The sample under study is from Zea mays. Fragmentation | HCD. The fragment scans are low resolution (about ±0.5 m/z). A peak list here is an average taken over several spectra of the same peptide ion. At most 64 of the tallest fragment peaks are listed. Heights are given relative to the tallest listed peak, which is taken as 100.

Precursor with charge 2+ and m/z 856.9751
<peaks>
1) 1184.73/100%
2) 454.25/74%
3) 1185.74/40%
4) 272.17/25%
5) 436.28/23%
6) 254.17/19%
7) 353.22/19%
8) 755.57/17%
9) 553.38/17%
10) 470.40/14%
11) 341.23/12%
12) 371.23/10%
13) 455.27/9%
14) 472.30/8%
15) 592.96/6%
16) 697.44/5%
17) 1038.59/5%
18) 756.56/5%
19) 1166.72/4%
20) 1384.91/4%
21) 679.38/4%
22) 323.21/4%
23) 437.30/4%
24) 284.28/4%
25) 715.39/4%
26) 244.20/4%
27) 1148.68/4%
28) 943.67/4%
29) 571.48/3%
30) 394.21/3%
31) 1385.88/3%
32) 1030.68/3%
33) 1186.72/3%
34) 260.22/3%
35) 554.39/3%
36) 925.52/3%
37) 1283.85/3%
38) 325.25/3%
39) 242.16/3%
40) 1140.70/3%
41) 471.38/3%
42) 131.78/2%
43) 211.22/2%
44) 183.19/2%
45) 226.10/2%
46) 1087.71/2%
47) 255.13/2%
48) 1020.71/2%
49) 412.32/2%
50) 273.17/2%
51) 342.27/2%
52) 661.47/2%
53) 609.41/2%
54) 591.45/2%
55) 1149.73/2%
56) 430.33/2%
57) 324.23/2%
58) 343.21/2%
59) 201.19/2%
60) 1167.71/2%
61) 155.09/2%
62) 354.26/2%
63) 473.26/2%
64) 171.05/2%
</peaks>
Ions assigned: {"260.22": "y2 +LK", "470.40": "y4 +PL", "571.48": "y5 +T", "755.57": "y7 +PS", "943.67": "y9 +ST", "472.30": "y9^2+", "1030.68": "y10 +S", "1087.71": "y11 +G", "1184.73": "y12 +P", "592.96": "y12^2+", "1283.85": "y13 +V", "1384.91": "y14 +T", "430.33": "b5", "242.16": "y2-18", "553.38": "y5-18", "925.52": "y9-18", "1166.72": "y12-18", "412.32": "b5-18", "471.38": "y4 M+1", "756.56": "y7 M+1", "1185.74": "y12 M+1", "1385.88": "y14 M+1"}
Proposed sequence: AGTVTVPGSSTPSTPLLK
Probability correct: 99%
Modifications: none
Molecular formula: C75H129N19O26
Theoretical neutral mass: 1711.9356 Da
Protein match: Probable UDP-arabinopyranose mutase 1 (UPTG, P80607)
Protein positions: 2-19
Protein's organism: Zea mays